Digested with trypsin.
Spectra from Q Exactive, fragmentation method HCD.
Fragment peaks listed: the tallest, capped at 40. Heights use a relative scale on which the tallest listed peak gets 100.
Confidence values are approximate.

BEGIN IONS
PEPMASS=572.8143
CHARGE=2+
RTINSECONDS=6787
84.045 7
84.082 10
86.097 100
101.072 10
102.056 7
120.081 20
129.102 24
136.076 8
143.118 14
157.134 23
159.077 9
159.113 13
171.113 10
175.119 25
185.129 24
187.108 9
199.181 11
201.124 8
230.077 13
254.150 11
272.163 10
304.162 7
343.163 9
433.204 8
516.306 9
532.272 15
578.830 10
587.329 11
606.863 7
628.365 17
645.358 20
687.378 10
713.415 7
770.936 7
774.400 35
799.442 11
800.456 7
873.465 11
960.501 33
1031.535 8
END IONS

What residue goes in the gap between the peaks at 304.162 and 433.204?
A residue mass of 129.043, that of glutamate (E), matches the observed gap of 129.042.

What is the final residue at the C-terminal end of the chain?
R, arginine.

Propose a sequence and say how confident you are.
LASVEIVEER (99%)

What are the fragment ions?
y1 = 175.119, y2 = 304.162, y3 = 433.204, y4 = 532.272, y5 = 645.358, y6 = 774.400, y7 = 873.465, y8 = 960.501, y9 = 1031.535, b2 = 185.129, b3 = 272.163, b3-H2O = 254.150, a2 = 157.134, int(AS) = 159.077, int(SV-CO) = 159.113, int(SV) = 187.108, imm E-H2O = 84.045, imm L/I = 86.097, imm E = 102.056